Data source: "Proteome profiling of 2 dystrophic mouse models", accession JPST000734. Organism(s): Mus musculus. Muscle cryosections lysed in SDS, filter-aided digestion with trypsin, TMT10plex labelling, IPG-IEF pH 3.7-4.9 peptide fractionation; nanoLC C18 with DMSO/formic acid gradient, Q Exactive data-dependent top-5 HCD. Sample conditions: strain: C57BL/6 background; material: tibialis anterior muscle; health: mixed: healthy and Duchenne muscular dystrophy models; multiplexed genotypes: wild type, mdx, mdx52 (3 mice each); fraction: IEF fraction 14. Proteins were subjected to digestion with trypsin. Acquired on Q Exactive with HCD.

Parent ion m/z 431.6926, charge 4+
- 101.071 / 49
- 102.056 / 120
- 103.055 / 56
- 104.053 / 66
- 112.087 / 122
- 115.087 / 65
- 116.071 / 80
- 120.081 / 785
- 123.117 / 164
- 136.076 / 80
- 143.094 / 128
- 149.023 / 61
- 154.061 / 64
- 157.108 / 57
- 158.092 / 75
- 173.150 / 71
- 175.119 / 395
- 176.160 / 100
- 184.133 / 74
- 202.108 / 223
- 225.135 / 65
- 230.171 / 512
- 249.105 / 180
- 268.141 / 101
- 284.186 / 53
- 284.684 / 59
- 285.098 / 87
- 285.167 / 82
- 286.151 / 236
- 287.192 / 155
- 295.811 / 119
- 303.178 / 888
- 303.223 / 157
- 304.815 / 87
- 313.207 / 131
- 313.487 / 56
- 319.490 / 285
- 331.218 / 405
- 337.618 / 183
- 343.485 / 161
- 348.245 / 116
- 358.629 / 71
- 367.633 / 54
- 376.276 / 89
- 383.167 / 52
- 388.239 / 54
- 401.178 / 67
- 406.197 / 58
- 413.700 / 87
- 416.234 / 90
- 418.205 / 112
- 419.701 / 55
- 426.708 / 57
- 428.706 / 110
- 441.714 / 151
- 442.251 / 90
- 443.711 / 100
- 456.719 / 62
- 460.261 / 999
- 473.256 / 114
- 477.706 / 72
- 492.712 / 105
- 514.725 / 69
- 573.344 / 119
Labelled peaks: 101.071 -> Imm-Q | 102.056 -> Imm-E | 104.053 -> Imm-M | 112.087 -> Imm-R-NH3 | 120.081 -> Imm-F | 157.108 -> y1-H2O+ | 158.092 -> y1-NH3+ | 175.119 -> y1+ | 230.171 -> cleaved tag | 285.167 -> y2-H2O+ | 286.151 -> y2-NH3+ | 303.178 -> y2+ | 303.223 -> a1+ | 331.218 -> b1+ | 401.178 -> y3-NH3+ | 418.205 -> y3+ | 442.251 -> b2-H2O+ | 460.261 -> b2+ | 573.344 -> b3+
Best candidate: [+229.1629]-TELSQSDMFDQR plus a calcium ion in place of two protons (+37.947 Da), site not determined
Match confidence: strong
Protein match: Eukaryotic peptide chain release factor subunit 1 (Etf1, Q8BWY3); Protein's organism: Mus musculus